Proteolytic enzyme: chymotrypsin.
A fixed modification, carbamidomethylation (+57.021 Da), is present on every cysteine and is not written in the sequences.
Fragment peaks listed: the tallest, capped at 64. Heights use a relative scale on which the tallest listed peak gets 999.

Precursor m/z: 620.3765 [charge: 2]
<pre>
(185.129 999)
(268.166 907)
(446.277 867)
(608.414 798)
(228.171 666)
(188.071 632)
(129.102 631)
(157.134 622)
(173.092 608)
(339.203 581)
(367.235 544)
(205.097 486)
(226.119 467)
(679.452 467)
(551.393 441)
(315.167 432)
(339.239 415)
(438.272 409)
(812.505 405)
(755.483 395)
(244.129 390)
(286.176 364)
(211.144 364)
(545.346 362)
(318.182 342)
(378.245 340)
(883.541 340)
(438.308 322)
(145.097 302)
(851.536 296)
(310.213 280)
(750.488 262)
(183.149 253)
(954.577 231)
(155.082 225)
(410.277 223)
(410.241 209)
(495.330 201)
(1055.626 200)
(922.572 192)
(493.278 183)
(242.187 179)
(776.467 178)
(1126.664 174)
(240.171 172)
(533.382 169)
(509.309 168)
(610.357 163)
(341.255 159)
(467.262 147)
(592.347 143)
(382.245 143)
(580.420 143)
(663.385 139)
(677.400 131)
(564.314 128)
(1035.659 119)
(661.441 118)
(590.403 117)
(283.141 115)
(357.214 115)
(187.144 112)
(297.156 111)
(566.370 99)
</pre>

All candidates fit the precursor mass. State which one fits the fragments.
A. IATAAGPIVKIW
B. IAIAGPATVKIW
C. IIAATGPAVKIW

IATAAGPIVKIW, labeled A.

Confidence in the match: almost certain
Marked peaks:
145.097	int(AT-CO)
155.082	int(GP)
157.134	a2
173.092	int(AT)
183.149	int(PI-CO)
185.129	b2
205.097	y1
211.144	int(PI)
226.119	int(AGP)
228.171	int(VK)
242.187	int(KI)
244.129	int(ATA)
268.166	b3-H2O
286.176	b3
297.156	int(AAGP)
310.213	int(PIV)
315.167	int(ATAA)
318.182	y2
339.203	b4-H2O
341.255	int(IVK)
357.214	b4
367.235	int(GPIV)
378.245	y6++
410.241	b5-H2O
438.308	int(PIVK)
446.277	y3
467.262	b6-H2O
545.346	y4
551.393	int(PIVKI)
564.314	b7-H2O
677.400	b8-H2O
755.483	y6
776.467	b9-H2O
812.505	y7
883.541	y8
922.572	b10
954.577	y9
1035.659	b11
1055.626	y10
1126.664	y11